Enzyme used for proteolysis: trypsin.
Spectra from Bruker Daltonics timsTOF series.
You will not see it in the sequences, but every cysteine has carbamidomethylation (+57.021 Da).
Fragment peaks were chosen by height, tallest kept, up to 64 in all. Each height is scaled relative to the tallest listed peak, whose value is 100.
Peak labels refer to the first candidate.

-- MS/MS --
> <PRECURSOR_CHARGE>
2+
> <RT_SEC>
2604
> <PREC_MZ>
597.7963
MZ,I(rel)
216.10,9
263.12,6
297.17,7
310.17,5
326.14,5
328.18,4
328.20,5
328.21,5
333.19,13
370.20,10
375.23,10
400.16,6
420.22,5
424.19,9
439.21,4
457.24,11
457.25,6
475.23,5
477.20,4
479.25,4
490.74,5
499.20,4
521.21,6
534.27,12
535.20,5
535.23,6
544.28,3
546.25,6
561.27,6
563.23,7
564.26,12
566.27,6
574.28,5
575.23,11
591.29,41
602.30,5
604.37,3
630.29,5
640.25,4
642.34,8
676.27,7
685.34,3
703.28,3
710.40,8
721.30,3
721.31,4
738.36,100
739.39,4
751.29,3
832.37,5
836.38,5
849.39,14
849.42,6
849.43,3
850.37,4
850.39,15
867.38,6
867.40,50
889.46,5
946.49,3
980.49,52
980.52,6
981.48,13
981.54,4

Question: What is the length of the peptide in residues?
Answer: It has 10 residues.

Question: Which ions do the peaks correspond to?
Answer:
mz,ion
310.17,b3-18
328.18,b3
333.19,y2
420.22,y3
439.21,b4-18
457.24,b4
490.74,y8^2
534.27,y4
591.29,y5
738.36,y6
849.39,y7-18
850.37,y7-17
867.40,y7
980.49,y8

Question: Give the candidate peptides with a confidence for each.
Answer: DVLEFGNSWK
How sure: 0.99

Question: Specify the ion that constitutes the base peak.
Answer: The peak at m/z 738.36 is y6: the last 6 residues (FGNSWK), charge 1+.

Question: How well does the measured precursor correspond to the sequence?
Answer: The error is +5.3 ppm, given a calculated m/z of 597.7931.

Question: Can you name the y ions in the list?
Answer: y2, y3, y4, y5, y6, y7 and y8.

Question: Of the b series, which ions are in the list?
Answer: b3 and b4.